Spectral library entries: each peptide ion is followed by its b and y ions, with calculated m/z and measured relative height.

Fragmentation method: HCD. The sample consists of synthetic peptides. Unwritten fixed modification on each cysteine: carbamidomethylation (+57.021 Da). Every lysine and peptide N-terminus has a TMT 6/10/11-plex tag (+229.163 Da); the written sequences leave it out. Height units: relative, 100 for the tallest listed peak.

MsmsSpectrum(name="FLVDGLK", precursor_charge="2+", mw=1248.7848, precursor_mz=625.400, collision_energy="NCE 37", ions=[
    (546.381, 100, "y3"),
    (704.418, 56, "b4"),
    (661.408, 51, "y4"),
    (377.239, 46, "b1"),
    (490.323, 46, "b2"),
    (589.391, 30, "b3"),
    (376.276, 20, "y1"),
    (760.477, 17, "y5"),
    (873.561, 12, "y6"),
    (489.360, 5, "y2")
])

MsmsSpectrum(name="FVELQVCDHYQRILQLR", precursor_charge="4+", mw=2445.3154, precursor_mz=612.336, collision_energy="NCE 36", ions=[
    (605.350, 100, "b3"),
    (613.859, 56, "y9²⁺"),
    (751.388, 45, "y11²⁺"),
    (718.434, 33, "b4"),
    (800.922, 30, "y12²⁺"),
    (476.307, 28, "b2"),
    (846.492, 21, "b5"),
    (175.119, 20, "y1"),
    (377.239, 15, "b1"),
    (671.373, 15, "y10²⁺"),
    (545.330, 9, "y8²⁺"),
    (864.952, 9, "y13²⁺"),
    (501.261, 5, "y11³⁺"),
    (463.798, 4, "y7²⁺"),
    (642.430, 4, "y5"),
    (288.203, 3, "y2"),
    (409.575, 3, "y9³⁺"),
    (945.561, 3, "b6"),
    (416.262, 2, "y3"),
    (921.494, 2, "y14²⁺")
])

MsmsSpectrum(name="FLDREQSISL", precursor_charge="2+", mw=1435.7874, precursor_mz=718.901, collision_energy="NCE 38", ions=[
    (605.350, 100, "b3"),
    (553.296, 86, "b7²⁺"),
    (219.134, 81, "y2"),
    (377.239, 62, "b1"),
    (832.452, 62, "y7"),
    (653.354, 52, "b9²⁺"),
    (609.838, 48, "b8²⁺"),
    (490.323, 43, "b2"),
    (509.780, 38, "b6²⁺"),
    (445.750, 33, "b5²⁺"),
    (1060.563, 29, "y9"),
    (132.102, 24, "y1"),
    (947.479, 19, "y8"),
    (530.785, 14, "y9²⁺"),
    (1105.584, 14, "b7"),
    (890.493, 10, "b5"),
    (1018.552, 5, "b6")
])